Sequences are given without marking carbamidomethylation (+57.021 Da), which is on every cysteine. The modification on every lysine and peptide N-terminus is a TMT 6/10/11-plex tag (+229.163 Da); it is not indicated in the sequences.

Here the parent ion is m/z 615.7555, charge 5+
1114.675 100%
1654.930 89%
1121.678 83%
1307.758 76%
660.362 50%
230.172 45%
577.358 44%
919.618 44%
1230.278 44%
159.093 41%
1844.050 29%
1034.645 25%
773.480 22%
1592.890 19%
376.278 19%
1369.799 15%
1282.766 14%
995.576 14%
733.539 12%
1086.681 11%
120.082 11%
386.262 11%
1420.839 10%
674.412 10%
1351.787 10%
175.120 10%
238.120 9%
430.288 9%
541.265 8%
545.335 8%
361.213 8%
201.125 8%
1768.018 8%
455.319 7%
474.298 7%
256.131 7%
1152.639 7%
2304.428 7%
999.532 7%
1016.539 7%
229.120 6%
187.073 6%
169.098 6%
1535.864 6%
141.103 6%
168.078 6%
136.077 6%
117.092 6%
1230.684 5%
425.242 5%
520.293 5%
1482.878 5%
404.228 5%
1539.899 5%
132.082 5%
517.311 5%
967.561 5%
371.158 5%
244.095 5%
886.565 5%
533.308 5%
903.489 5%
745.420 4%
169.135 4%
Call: MLADPKPASLGDIWSDWKK
Match confidence: secure, 99%
Chemical formula: C131[13C]16H232N28[15N]4O36S
Precursor error: -1.1 ppm
Backbone bonds with an ion: 16 of 18
From protein: Hypothetical lipoprotein (H16_B2304, Q0JYT8)
Protein positions: 46-64
Observed mass: 3073.741 Da
Stretches of unproven order: P5-K6, P7-A8
Peak identities:
1114.675 100% <b6>
1654.930 89% <b12>
1121.678 83% <y5>
1307.758 76% <y6>
660.362 50% <b4>
230.172 45% <cleaved tag>
577.358 44% <?>
919.618 44% <y3>
1230.278 44% <?>
159.093 41% <immonium W>
1844.050 29% <?>
1034.645 25% <y4>
773.480 22% <?>
1592.890 19% <y9>
376.278 19% <y1>
1369.799 15% <b9>
1282.766 14% <b8>
995.576 14% <?>
733.539 12% <y2>
1086.681 11% <a6>
120.082 11% <?>
386.262 11% <?>
1420.839 10% <y7>
674.412 10% <?>
1351.787 10% <b9-H2O>
175.120 10% <?>
238.120 9% <internal PAS-H2O>
430.288 9% <?>
541.265 8% <internal PASLGD>
545.335 8% <b3>
361.213 8% <b1>
201.125 8% <internal SL>
1768.018 8% <b13>
455.319 7% <internal PK>
474.298 7% <b2>
256.131 7% <internal PAS>
1152.639 7% <?>
2304.428 7% <?>
999.532 7% <?>
1016.539 7% <?>
229.120 6% <internal DI>
187.073 6% <internal AD>
169.098 6% <internal PA>
1535.864 6% <y8>
141.103 6% <internal PA-CO>
168.078 6% <?>
136.077 6% <?>
117.092 6% <?>
1230.684 5% <?>
425.242 5% <?>
520.293 5% <?>
1482.878 5% <b10>
404.228 5% <?>
1539.899 5% <b11>
132.082 5% <?>
517.311 5% <?>
967.561 5% <?>
371.158 5% <?>
244.095 5% <?>
886.565 5% <?>
533.308 5% <?>
903.489 5% <?>
745.420 4% <?>
169.135 4% <?>

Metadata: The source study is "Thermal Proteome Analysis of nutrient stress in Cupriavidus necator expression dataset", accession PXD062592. The material is from Cupriavidus necator H16. Sample conditions: strain: H16; material: cells. The digesting enzyme was trypsin. The mass spectrometer was Q Exactive. Fragments with a clear isotope pattern were recalculated as singly charged ions.